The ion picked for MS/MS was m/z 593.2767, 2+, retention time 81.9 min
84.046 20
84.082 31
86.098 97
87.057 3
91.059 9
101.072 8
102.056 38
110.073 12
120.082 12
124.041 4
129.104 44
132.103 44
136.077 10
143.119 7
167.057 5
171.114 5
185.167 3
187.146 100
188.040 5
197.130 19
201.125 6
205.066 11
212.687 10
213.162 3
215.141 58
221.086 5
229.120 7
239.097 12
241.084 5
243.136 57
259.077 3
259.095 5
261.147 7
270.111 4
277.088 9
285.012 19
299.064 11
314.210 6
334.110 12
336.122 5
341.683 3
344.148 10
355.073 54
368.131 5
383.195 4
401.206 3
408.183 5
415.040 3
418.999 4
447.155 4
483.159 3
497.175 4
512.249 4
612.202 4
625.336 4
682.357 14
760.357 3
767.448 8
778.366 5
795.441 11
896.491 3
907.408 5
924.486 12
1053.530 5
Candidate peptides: {"TLVEDYGM[Oxidation]EL": "99%"}
Modified residues: oxidation on M8
Precursor mass error: +9.9 ppm
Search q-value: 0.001
Protein match: 26S proteasome non-ATPase regulatory subunit 12 (PSMD12, O00232)
Residues: 319-328
Order not shown by the fragments: T1-L2, E4-G7
Assigned peaks:
84.046 20 E-18 immonium
84.082 31 ?
86.098 97 L/I immonium
87.057 3 ?
91.059 9 ?
101.072 8 ?
102.056 38 E immonium
110.073 12 ?
120.082 12 ?
124.041 4 ?
129.104 44 ?
132.103 44 y1
136.077 10 Y immonium
143.119 7 ?
167.057 5 ?
171.114 5 ?
185.167 3 LV-28 internal
187.146 100 a2
188.040 5 ?
197.130 19 b2-18
201.125 6 VE-28 internal
205.066 11 GM[Oxidation] internal
212.687 10 ?
213.162 3 LV internal
215.141 58 b2
221.086 5 ?
229.120 7 VE internal
239.097 12 ?
241.084 5 ?
243.136 57 y2-18
259.077 3 M[Oxidation]E-18 internal
259.095 5 ?
261.147 7 y2
270.111 4 ?
277.088 9 M[Oxidation]E internal
285.012 19 ?
299.064 11 ?
314.210 6 b3
334.110 12 GM[Oxidation]E internal
336.122 5 DYG internal
341.683 3 ?
344.148 10 VED internal
355.073 54 ?
368.131 5 YGM[Oxidation] internal
383.195 4 ?
401.206 3 y4-64
408.183 5 y3
415.040 3 ?
418.999 4 ?
447.155 4 ?
483.159 3 DYGM[Oxidation] internal
497.175 4 YGM[Oxidation]E internal
512.249 4 ?
612.202 4 ?
625.336 4 ?
682.357 14 ?
760.357 3 b7-18
767.448 8 ?
778.366 5 b7
795.441 11 ?
896.491 3 ?
907.408 5 y8-64
924.486 12 ?
1053.530 5 ?

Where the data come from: Sample origin: Homo sapiens. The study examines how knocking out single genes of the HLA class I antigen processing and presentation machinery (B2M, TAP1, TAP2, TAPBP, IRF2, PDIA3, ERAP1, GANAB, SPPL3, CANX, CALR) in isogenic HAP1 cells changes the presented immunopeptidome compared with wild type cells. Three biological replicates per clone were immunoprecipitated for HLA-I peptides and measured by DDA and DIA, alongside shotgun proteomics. Sample conditions: strain: HAP1; material: cultured cells; extract: HLA class I immunopeptides (W6/32 immunoprecipitation). Keep in mind that nobody digested this sample with a protease before measuring it. Acquired on Q Exactive HF with HCD.